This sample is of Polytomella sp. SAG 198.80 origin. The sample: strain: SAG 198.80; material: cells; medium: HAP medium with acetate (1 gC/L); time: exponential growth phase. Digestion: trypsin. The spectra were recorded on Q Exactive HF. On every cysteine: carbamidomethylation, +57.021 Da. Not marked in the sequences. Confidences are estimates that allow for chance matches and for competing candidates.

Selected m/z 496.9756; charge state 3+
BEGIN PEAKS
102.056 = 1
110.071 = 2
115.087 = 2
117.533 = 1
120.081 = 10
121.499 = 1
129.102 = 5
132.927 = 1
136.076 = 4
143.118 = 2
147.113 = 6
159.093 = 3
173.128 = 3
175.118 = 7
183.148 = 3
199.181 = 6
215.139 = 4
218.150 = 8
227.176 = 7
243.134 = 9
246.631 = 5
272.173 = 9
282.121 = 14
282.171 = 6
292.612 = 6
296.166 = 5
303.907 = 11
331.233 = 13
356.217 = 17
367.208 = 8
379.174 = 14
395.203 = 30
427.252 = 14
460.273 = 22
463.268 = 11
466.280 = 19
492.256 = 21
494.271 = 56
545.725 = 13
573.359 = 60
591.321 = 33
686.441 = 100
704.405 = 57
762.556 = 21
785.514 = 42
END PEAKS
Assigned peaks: y(1) +K at 147.113, y(2) +A at 218.150, y(3) +L at 331.233, y(4) +E at 460.273, y(5) +L at 573.359, y(6) +L at 686.441, y(7) +V at 785.514, b(3) +GSH at 282.121, b(4) +I at 395.203, b(5) +V at 494.271, b(6) +P at 591.321, b(6) 2+ at 296.166, b(7) +L at 704.405, y(1)-H2O at 129.102, a(4) at 367.208, a(5) at 466.280, int(LL-CO) at 199.181, int(LE-CO) at 215.139, int(LL) at 227.176, int(LE) at 243.134, int(LLE) at 356.217, int(LELA) at 427.252, immonium E at 102.056, immonium H at 110.071
Call: GSHIVPLVLLELAK [0.99]
Molecular formula: C70H121N17O18
Monoisotopic mass: 1487.9076 Da
Share of listed intensity explained: 78%
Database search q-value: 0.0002